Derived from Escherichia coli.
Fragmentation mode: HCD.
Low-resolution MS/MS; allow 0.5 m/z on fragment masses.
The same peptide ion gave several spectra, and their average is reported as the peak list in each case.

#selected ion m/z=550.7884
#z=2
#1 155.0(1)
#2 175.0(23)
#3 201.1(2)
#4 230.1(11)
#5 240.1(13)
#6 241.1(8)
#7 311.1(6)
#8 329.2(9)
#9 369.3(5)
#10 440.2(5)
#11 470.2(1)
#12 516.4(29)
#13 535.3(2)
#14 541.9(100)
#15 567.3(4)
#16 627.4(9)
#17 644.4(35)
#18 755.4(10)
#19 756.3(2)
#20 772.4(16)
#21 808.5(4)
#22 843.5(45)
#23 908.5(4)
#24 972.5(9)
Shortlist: {"QEAQQLLDR": 0.99}
Formula: C45H77N15O17; Theoretical neutral mass: 1099.5622 Da; Explained intensity: 94%; Bonds covered: 6 of 8; Taxon: Escherichia coli; Order not shown by the fragments: L6-D8
Peaks accounted for: 175.0: y1 | 230.1: a2 | 240.1: b2-H2O | 311.1: b3-H2O | 329.2: b3 | 440.2: b4-NH3 | 516.4: y4 | 541.9: p-H2O^2+ | 567.3: b5-H2O | 627.4: y5-NH3 | 644.4: y5 | 755.4: y6-NH3 | 756.3: y6-NH3 M+1 | 772.4: y6 | 843.5: y7 | 908.5: b8-H2O | 972.5: y8